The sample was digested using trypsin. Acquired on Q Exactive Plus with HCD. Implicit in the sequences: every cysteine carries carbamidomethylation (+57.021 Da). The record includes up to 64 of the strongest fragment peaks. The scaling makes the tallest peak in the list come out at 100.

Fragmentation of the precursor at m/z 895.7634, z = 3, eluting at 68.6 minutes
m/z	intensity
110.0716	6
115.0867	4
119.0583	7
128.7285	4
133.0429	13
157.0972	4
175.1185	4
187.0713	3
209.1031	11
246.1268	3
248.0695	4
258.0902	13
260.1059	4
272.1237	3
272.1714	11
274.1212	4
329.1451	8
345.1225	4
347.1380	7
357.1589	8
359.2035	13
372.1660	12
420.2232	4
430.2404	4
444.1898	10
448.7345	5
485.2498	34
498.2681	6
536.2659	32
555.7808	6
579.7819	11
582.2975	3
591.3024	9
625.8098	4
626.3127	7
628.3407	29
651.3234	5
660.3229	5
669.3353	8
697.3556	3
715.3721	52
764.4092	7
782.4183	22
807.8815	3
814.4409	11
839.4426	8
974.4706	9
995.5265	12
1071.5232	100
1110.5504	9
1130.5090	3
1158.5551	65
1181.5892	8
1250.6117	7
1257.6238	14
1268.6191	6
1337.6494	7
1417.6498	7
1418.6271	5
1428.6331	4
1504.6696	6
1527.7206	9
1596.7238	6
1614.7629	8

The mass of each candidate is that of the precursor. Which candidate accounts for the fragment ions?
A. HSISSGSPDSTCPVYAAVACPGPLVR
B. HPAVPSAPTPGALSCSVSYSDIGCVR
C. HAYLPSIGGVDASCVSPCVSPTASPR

C, sequence HAYLPSIGGVDASCVSPCVSPTASPR.

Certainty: 99%
Ion assignments: 110.0716 immonium H; 133.0429 immonium C(cam); 157.0972 int GV; 175.1185 y1+; 187.0713 int DA; 209.1031 b2+; 248.0695 int SC; 258.0902 int PC; 260.1059 int CV; 272.1237 int GVD; 272.1714 y2+; 329.1451 int GGVD; 345.1225 int SPC; 347.1380 int SCV; 357.1589 int PCV; 359.2035 y3+; 372.1660 b3+; 420.2232 b8++; 430.2404 y4+; 444.1898 int CVSP; 448.7345 b9++; 485.2498 b4+; 498.2681 b10++; 536.2659 y10++; 555.7808 b11++; 579.7819 y11++; 582.2975 b5+; 591.3024 b12++; 625.8098 b13-H2O++; 628.3407 y6+; 651.3234 b6-H2O+; 669.3353 b6+; 697.3556 y7-H2O+; 715.3721 y7+; 764.4092 b7-H2O+; 782.4183 b7+; 807.8815 b16++; 814.4409 y8+; 839.4426 b8+; 974.4706 y9+; 995.5265 b10+; 1071.5232 y10+; 1110.5504 b11+; 1158.5551 y11+; 1181.5892 b12+; 1250.6117 b13-H2O+; 1257.6238 y12+; 1268.6191 b13+; 1417.6498 y13+; 1527.7206 b15+; 1614.7629 b16+